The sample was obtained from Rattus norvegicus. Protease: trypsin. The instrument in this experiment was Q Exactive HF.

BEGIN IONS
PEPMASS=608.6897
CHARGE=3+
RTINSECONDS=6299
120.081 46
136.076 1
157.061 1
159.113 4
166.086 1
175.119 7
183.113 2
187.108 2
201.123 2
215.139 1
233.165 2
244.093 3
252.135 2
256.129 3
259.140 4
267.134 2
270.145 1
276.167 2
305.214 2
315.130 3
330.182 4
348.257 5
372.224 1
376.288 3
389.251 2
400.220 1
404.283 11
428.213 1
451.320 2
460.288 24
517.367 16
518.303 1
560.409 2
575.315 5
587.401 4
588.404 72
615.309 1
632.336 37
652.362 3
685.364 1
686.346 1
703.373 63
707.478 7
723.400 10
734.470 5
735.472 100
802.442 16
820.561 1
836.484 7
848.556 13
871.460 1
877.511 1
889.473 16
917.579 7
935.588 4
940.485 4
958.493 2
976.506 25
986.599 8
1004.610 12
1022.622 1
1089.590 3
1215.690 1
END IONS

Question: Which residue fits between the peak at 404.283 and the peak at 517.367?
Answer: With a residue mass of 113.084, leucine or isoleucine (L/I) matches the gap of 113.084.

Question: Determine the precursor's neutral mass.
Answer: A neutral mass of 1823.047 Da follows from (m/z − 1.00728) × 3.

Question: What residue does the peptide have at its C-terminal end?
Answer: Arginine, symbol R.

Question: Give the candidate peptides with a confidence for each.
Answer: (+304.21)-VLAFLSSVAGDALTR
Probability correct: 0.99

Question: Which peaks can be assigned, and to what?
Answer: 120.081 [F immonium], 159.113 [internal SV-CO], 175.119 [y1], 183.113 [internal LS-H2O], 187.108 [internal SV], 201.123 [internal LS], 215.139 [internal LT], 244.093 [internal AGD], 259.140 [y2-NH3], 276.167 [y2], 305.214 [tag ion], 315.130 [internal AGDA], 372.224 [y3-NH3], 376.288 [a1], 389.251 [y3], 404.283 [b1], 460.288 [y4], 517.367 [b2], 560.409 [a3], 575.315 [y5], 588.404 [b3], 615.309 [y6-NH3], 632.336 [y6], 685.364 [y7-H2O], 686.346 [y7-NH3], 703.373 [y7], 707.478 [a4], 735.472 [b4], 802.442 [y8], 820.561 [a5], 848.556 [b5], 871.460 [y9-H2O], 889.473 [y9], 917.579 [b6-H2O], 935.588 [b6], 958.493 [y10-H2O], 976.506 [y10], 1004.610 [b7-H2O], 1022.622 [b7], 1089.590 [y11]

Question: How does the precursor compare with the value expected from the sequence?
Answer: The computed m/z is 608.6899; the error is therefore -0.3 ppm.

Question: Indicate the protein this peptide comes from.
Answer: Stalled ribosome sensor GCN1 (Gcn1, F1LRI5), residues 2093 to 2107 (shared; other genes: 1).

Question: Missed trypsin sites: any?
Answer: No site was missed.